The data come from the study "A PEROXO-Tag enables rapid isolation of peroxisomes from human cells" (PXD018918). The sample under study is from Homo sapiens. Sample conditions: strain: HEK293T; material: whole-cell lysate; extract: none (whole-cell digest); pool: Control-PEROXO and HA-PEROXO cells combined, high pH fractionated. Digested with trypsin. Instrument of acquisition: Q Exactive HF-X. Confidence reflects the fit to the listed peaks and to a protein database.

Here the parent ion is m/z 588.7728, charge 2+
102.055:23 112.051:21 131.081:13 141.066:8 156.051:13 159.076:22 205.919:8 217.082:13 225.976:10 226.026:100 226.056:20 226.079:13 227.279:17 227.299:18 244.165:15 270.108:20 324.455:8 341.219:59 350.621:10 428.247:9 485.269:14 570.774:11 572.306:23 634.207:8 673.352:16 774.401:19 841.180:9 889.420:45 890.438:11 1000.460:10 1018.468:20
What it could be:
1) ASEDTTSGSPPK (confidence 99%)
Modifications: none
Formula: C47H77N13O22
Calculated monoisotopic mass: 1175.5306 Da
Precursor error: +0.4 ppm
Backbone bonds with an ion: 9 of 11
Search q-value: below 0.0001
Protein's organism: Homo sapiens
Observed mass: 1175.531 Da
Order not fixed by the main ion series: A1-S2, P11-K12
Fragment annotation:
102.06: immonium E
131.08: a2
141.07: b2-H2O
159.08: b2
217.08: internal SE
244.17: y2
270.11: b3-H2O
341.22: y3
428.25: y4
485.27: y5
572.31: y6
673.35: y7
774.40: y8
889.42: y9
1000.46: y10-H2O
1018.47: y10